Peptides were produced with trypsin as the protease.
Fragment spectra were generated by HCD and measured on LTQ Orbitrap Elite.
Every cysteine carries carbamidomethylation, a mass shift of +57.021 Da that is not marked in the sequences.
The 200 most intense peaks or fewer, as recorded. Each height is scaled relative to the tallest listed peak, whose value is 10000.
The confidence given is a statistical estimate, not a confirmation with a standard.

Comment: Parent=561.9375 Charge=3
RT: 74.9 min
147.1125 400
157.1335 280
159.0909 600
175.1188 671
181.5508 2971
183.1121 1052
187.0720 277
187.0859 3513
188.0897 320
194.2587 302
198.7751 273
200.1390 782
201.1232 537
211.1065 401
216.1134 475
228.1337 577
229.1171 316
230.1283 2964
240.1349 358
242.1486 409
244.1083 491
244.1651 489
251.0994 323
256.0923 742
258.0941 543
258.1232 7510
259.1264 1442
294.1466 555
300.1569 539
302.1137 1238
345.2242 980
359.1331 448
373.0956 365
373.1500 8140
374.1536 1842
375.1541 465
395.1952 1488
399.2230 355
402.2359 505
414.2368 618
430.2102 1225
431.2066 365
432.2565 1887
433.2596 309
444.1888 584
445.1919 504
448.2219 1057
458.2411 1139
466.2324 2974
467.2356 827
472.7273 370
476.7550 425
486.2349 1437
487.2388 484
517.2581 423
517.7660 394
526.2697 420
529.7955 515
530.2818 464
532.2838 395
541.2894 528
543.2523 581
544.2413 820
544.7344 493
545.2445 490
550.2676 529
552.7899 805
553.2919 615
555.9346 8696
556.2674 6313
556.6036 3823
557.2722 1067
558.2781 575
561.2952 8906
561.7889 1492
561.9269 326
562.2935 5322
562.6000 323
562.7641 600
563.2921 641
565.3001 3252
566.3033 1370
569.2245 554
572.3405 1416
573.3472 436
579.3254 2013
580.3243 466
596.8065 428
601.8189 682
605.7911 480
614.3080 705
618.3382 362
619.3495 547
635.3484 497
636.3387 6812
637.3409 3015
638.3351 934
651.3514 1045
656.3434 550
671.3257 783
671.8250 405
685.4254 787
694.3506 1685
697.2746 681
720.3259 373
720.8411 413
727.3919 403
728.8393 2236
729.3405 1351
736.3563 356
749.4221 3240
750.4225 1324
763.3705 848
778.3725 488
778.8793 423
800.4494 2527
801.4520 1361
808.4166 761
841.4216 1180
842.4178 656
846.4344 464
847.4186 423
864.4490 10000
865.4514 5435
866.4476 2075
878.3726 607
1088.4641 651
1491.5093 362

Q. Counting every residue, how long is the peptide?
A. Peptide length = 14 residues.

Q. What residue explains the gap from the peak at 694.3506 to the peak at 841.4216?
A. Difference 147.0710, in line with phenylalanine (F) (residue mass 147.0684).

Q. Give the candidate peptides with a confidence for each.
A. QVDNEEKFDFSGLR
P(correct): 99%
Other possibilities: none in contention

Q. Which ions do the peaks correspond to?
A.
ion	m/z
y(1)	175.1188
a(2)	200.1390
b(2)-NH3	211.1065
b(2)	228.1337
y(3)	345.2242
y(4)	432.2565
y(4) 13C	433.2596
b(9)-H2O++	544.2413
b(9)-NH3++	544.7344
precursor-H2O+++	555.9346
precursor-H2O+++ 13C	556.2674
precursor-H2O+++ 13C2	556.6036
b(5)-NH3	569.2245
y(5)	579.3254
y(5) 13C	580.3243
y(10)-NH3++	605.7911
y(10)++	614.3080
y(11)++	671.3257
y(11)++ 13C	671.8250
y(6)	694.3506
b(6)-H2O	697.2746
y(12)-NH3++	720.3259
y(12)++	728.8393
y(12)++ 13C	729.3405
y(13)++	778.3725
y(13)++ 13C	778.8793
y(7)	841.4216
y(7) 13C	842.4178
Likely also present: AWDIAVATM[+15.9949]K (2+, m/z 561.29): y(1) 147.1125, b(2) 258.1232, y(2) 294.1466, b(3) 373.1500, y(3) 395.1952, y(4) 466.2324, b(4) 486.2349, b(5) 557.2722, y(5) 565.3001, y(6) 636.3387, b(6) 656.3434, y(7) 749.4221, y(8) 864.4490